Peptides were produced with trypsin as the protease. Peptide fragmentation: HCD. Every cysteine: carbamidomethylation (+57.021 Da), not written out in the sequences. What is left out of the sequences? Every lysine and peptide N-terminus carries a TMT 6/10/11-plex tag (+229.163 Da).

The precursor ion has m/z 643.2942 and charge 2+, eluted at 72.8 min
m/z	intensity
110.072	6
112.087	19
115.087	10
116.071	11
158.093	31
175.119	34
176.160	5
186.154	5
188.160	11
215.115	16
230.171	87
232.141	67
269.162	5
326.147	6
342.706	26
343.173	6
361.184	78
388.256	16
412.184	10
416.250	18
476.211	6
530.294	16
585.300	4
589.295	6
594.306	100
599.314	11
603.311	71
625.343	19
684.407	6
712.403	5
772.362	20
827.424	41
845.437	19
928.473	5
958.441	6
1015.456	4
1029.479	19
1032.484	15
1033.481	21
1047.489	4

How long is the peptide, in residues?
Length: 8 residues.

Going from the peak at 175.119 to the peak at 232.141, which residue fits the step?
The step is 57.022; glycine (G) has residue mass 57.021 and matches it.

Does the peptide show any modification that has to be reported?
Yes, it is modified: phosphorylation on S3.

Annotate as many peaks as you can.
y1 +R 175.119 | y2 +G 232.141 | y3 +E 361.184 | y4 +D 476.211 | y5 +L 589.295 | b1 +W 416.250 | b2 +N 530.294 | y1-NH3 158.093 | y2-NH3 215.115 | y3-H2O 343.173 | y7-H3PO4 772.362 | b3-H3PO4 599.314 | b4-H3PO4 712.403 | b5-H3PO4 827.424 | a1 388.256 | precursor-H3PO4^2 594.306 | imm. R-NH3 112.087 | tag ion 230.171

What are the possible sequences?
WNS[Phospho]LDEGR
Estimated confidence: 99%

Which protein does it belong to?
Roquin-2 (Rc3h2, P0C090), residues 1013 to 1020.

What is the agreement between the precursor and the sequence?
The calculated m/z comes out at 643.2924, for an error of +2.8 ppm.